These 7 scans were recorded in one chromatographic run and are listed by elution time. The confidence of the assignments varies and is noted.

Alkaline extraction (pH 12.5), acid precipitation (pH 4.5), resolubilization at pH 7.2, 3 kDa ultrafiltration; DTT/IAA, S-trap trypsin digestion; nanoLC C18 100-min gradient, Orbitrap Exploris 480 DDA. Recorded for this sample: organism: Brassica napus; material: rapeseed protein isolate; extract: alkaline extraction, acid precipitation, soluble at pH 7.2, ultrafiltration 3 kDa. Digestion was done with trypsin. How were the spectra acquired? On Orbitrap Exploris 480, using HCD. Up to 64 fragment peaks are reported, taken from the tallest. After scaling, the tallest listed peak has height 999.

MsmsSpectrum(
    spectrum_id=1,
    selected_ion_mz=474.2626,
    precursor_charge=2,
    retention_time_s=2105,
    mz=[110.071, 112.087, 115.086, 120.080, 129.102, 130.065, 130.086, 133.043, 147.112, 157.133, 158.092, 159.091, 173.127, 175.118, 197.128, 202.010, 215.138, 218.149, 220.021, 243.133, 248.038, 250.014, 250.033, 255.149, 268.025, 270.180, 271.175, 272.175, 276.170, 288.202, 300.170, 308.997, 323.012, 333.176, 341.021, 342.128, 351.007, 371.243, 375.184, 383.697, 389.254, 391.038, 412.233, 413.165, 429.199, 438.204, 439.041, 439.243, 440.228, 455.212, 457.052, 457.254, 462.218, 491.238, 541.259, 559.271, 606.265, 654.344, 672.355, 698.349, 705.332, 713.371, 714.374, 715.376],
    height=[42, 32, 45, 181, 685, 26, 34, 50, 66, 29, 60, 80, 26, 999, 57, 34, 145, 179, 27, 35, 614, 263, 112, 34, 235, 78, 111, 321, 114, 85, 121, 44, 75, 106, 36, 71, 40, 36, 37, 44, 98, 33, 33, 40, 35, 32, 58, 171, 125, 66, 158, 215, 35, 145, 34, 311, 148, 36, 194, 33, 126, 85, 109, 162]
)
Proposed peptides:
1) FKLPEN[Deamidated]AK (99%)
Precursor mass error: -1.8 ppm | Bonds covered: 6 of 7
Peak identities: 147.11 = y1 | 218.15 = y2 | 333.18 = y3 | 462.22 = y4 | 559.27 = y5 | 672.36 = y6 | 276.17 = b2 | 389.25 = b3 | 129.10 = y1-H2O | 130.09 = y1-NH3 | 541.26 = y5-H2O | 654.34 = y6-H2O | 371.24 = b3-H2O | 120.08 = F immonium

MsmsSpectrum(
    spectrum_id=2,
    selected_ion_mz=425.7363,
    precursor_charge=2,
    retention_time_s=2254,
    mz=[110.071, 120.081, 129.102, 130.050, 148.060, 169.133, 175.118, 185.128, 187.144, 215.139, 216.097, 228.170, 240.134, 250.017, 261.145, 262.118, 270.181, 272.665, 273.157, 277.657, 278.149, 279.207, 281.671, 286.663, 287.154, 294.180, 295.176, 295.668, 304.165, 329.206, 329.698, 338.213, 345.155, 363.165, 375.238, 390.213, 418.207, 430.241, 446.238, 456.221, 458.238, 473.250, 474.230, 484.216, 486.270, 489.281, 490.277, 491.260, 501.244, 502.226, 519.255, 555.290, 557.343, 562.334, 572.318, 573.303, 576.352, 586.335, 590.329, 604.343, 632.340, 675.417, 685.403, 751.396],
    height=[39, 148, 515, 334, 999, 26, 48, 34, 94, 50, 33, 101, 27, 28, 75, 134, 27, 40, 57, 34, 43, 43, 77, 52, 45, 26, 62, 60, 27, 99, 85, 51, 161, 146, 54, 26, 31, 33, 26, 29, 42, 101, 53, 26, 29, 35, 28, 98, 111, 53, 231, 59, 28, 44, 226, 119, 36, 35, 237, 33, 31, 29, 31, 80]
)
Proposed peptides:
1) VKFNTIE (99%)
Precursor mass error: -1.8 ppm | Bonds covered: 6 of 6
Peak identities: 148.06 = y1 | 261.15 = y2 | 751.40 = y6 | 228.17 = b2 | 375.24 = b3 | 489.28 = b4 | 590.33 = b5 | 295.67 = b5++ | 130.05 = y1-H2O | 572.32 = b5-H2O | 573.30 = b5-NH3 | 286.66 = b5-H2O++ | 287.15 = b5-NH3++ | 685.40 = b6-H2O | 562.33 = a5 | 187.14 = internal TI-CO | 215.14 = internal TI | 216.10 = internal NT | 262.12 = internal FN | 345.16 = internal FNT-H2O | 363.17 = internal FNT | 390.21 = internal KFN | 491.26 = internal KFNT | 120.08 = F immonium

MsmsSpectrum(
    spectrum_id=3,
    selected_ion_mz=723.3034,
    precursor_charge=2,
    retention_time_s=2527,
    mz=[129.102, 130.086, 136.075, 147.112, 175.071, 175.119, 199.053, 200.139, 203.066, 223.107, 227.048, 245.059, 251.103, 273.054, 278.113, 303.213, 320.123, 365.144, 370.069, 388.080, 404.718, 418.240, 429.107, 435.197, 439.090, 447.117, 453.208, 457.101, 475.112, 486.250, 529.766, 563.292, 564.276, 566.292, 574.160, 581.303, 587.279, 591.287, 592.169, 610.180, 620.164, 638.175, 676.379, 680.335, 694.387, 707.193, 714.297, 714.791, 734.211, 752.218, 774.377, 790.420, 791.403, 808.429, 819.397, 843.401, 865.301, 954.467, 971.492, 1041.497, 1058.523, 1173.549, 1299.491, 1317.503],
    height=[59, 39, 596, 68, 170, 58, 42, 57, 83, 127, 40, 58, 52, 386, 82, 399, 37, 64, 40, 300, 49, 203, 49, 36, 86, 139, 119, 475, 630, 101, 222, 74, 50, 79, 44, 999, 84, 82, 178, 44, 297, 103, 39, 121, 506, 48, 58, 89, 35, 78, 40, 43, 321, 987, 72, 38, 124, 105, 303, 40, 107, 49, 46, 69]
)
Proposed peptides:
1) C[Pyro-carbamidomethyl]EDSYNIYDRK (75%)
2) something else (25%)
Peak identities: 147.11 = y1 | 303.21 = y2 | 418.24 = y3 | 581.30 = y4 | 694.39 = y5 | 808.43 = y6 | 404.72 = y6++ | 971.49 = y7 | 486.25 = y7++ | 1058.52 = y8 | 529.77 = y8++ | 1173.55 = y9 | 587.28 = y9++ | 273.05 = b2 | 388.08 = b3 | 475.11 = b4 | 638.18 = b5 | 752.22 = b6 | 865.30 = b7 | 1299.49 = b10 | 129.10 = y1-H2O | 130.09 = y1-NH3 | 563.29 = y4-H2O | 564.28 = y4-NH3 | 676.38 = y5-H2O | 790.42 = y6-H2O | 791.40 = y6-NH3 | 954.47 = y7-NH3 | 1041.50 = y8-NH3 | 370.07 = b3-H2O | 457.10 = b4-H2O | 620.16 = b5-H2O | 734.21 = b6-H2O | 245.06 = a2 | 447.12 = a4 | 610.18 = a5 | 714.30 = prec-H2O++ | 714.79 = prec-NH3++ | 175.07 = internal DS-CO | 203.07 = internal DS | 223.11 = internal SY-CO | 251.10 = internal SY | 278.11 = internal YN | 365.14 = internal SYN | 435.20 = internal YDR | 136.08 = Y immonium

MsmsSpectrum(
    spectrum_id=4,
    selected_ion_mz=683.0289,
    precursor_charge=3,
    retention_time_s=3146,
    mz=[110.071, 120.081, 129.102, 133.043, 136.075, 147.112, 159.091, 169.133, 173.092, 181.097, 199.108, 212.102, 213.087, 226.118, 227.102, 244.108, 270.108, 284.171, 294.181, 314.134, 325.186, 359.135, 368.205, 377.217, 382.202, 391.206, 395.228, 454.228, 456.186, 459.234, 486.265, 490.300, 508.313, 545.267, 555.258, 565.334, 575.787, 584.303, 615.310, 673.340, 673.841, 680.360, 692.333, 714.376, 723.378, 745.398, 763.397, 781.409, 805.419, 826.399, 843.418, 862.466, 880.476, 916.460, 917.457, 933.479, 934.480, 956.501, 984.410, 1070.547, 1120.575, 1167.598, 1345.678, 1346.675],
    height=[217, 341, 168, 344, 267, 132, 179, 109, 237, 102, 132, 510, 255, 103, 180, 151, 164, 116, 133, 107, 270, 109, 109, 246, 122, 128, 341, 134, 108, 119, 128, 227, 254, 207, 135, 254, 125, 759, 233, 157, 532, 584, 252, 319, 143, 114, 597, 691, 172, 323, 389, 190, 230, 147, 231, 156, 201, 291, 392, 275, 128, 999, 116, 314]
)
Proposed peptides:
1) [Delta:H(2)C(2)]-PGITLGDTVPNLEVETTHK (80%)
2) something else (20%)
Peak identities: 147.11 = y1 | 284.17 = y2 | 486.27 = y4 | 615.31 = y5 | 714.38 = y6 | 843.42 = y7 | 956.50 = y8 | 1070.55 = y9 | 1167.60 = y10 | 584.30 = y10++ | 181.10 = b2 | 294.18 = b3 | 395.23 = b4 | 508.31 = b5 | 565.33 = b6 | 680.36 = b7 | 781.41 = b8 | 880.48 = b9 | 129.10 = y1-H2O | 826.40 = y7-NH3 | 575.79 = y10-NH3++ | 377.22 = b4-H2O | 490.30 = b5-H2O | 763.40 = b8-H2O | 862.47 = b9-H2O | 212.10 = internal PN | 325.19 = internal PNL | 454.23 = internal PNLE | 110.07 = H immonium

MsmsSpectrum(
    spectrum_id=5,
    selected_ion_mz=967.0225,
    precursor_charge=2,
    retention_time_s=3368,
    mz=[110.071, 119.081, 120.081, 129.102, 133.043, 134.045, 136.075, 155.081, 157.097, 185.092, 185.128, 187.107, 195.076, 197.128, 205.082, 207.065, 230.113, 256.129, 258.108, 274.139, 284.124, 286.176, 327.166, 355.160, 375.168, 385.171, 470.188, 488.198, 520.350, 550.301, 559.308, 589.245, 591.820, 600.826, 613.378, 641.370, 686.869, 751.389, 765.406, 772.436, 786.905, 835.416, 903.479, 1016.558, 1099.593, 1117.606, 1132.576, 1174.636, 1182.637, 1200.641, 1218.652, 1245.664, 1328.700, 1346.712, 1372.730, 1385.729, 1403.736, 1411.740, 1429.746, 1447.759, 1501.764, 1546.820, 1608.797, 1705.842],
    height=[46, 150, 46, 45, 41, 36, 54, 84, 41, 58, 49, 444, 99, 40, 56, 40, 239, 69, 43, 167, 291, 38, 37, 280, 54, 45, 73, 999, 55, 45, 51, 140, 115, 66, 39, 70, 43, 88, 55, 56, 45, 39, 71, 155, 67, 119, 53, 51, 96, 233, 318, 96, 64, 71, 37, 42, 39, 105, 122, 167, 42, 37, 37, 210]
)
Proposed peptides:
1) IATPVNWKPDEPVVISPA (80%)
2) something else (20%)
Peak identities: 187.11 = y2 | 274.14 = y3 | 185.13 = b2 | 286.18 = b3 | 1447.76 = b13 | 1546.82 = b14 | 256.13 = y3-H2O | 1429.75 = b13-H2O

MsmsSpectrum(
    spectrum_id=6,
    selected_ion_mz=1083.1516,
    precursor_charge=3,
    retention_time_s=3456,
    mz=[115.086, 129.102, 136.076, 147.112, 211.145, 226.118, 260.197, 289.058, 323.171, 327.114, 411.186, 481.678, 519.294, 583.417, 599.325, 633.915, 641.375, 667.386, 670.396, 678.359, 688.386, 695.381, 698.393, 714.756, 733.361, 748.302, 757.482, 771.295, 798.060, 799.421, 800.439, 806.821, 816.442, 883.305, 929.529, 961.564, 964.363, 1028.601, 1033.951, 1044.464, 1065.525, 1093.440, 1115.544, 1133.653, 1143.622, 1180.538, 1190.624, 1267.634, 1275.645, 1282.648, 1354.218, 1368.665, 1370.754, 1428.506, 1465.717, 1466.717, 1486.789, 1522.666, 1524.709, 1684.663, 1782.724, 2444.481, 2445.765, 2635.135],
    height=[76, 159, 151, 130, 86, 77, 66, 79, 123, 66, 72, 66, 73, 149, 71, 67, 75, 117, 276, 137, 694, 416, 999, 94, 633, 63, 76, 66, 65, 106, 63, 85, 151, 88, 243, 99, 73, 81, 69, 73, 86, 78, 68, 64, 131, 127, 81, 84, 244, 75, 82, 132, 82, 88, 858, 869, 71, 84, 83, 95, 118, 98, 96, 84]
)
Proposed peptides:
1) YDKTDESDEN[Deamidated]DDLAAVPSC[Carbamidomethyl]C[Carbamidomethyl]GFSSPLLIK (75%)
2) something else (25%)
Peak identities: 147.11 = y1 | 260.20 = y2 | 583.42 = y5 | 757.48 = y7 | 961.56 = y9 | 1368.67 = y12 | 1465.72 = y13 | 733.36 = y13++ | 1428.51 = b12 | 714.76 = b12++ | 771.30 = b13++ | 806.82 = b14++ | 1782.72 = b16 | 129.10 = y1-H2O | 136.08 = Y immonium | 1466.72 = y13 iso1

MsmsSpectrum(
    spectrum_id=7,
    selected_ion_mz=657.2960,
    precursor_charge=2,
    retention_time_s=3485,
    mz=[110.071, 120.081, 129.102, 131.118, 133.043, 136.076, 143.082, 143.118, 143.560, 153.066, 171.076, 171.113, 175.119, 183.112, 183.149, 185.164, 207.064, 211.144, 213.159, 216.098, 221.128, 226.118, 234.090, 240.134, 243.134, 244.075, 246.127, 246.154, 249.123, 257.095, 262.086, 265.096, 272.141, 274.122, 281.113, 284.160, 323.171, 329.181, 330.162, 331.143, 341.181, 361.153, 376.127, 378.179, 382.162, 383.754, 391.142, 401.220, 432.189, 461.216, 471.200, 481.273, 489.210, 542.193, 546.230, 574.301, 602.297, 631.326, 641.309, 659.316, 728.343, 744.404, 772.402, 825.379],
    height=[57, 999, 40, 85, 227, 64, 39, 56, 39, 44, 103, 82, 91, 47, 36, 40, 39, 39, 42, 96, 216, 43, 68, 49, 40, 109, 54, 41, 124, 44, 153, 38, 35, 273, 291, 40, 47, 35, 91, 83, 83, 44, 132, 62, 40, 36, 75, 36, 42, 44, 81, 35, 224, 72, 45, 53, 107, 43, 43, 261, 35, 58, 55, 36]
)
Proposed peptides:
1) IC[Carbamidomethyl]SQIGLC[Carbamidomethyl]TFD (99%)
Precursor mass error: -1.3 ppm | Bonds covered: 8 of 10
Peak identities: 281.11 = y2 | 382.16 = y3 | 542.19 = y4 | 825.38 = y7 | 274.12 = b2 | 361.15 = b3 | 489.21 = b4 | 602.30 = b5 | 659.32 = b6 | 772.40 = b7 | 471.20 = b4-H2O | 641.31 = b6-H2O | 246.13 = a2 | 461.22 = a4 | 574.30 = a5 | 631.33 = a6 | 744.40 = a7 | 143.12 = internal IG-CO | 171.11 = internal IG | 216.10 = internal SQ | 221.13 = internal TF-CO | 234.09 = internal C[Carbamidomethyl]T-CO | 244.08 = internal C[Carbamidomethyl]T-H2O | 249.12 = internal TF | 262.09 = internal C[Carbamidomethyl]T | 329.18 = internal SQI | 331.14 = internal GLC[Carbamidomethyl] | 376.13 = internal C[Carbamidomethyl]SQ | 432.19 = internal GLC[Carbamidomethyl]T | 120.08 = F immonium | 133.04 = C(cam) immonium